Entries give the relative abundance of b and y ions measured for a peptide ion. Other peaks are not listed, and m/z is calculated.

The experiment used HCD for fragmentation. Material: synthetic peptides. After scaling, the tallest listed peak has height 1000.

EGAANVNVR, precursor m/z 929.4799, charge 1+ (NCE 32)
175.119|778 y1+
274.187|138 y2+
388.230|169 y3+
443.188|317 b5+
487.299|153 y4+
542.257|256 b6+
755.368|178 b8+
800.437|1000 y8+

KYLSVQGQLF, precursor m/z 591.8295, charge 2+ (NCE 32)
166.086|751 y1+
279.170|461 y2+
292.166|72 b2+
360.208|102 b6++
388.719|99 b7++
405.250|279 b3+
407.229|18 y3+
452.748|29 b8++
464.250|10 y4+
492.282|122 b4+
509.290|44 b9++
591.350|467 b5+
719.409|444 b6+
776.430|195 b7+
904.489|1000 b8+
1017.573|236 b9+

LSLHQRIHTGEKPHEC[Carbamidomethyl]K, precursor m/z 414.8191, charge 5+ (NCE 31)
147.113|375 y1+
201.123|238 b2+
307.143|522 y2+
335.652|311 y5++
368.217|75 b6++
424.759|143 b7++
436.186|103 y3+
492.732|243 y8++
497.921|201 y12+++
540.607|678 y13+++
543.256|273 y9++
573.245|146 y4+
586.294|1000 y14+++
670.298|448 y5+

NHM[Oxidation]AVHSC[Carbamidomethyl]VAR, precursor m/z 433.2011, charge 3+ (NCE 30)
175.119|74 y1+
246.156|57 y2+
252.109|342 b2+
345.224|88 y3+
365.177|418 y6++
450.229|184 y8++
505.255|431 y4+
523.747|281 y9++
592.277|1000 y10++
592.287|1000 y5+
729.346|329 y6+

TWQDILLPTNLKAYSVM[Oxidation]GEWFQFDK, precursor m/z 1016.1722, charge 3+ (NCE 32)
147.113|107 y1+
262.140|152 y2+
288.134|1000 b2+
409.208|384 y3+
416.193|135 b3+
531.220|645 b4+
537.267|294 y4+
644.304|244 b5+
684.335|267 y5+
757.388|149 b6+
870.414|272 y6+
1056.479|266 y8+
1089.022|569 y18++
1145.564|201 y19++
1202.106|105 y20++
1203.514|186 y9+
1258.648|83 y21++
1389.614|153 y11+
1552.678|135 y12+
1623.715|116 y13+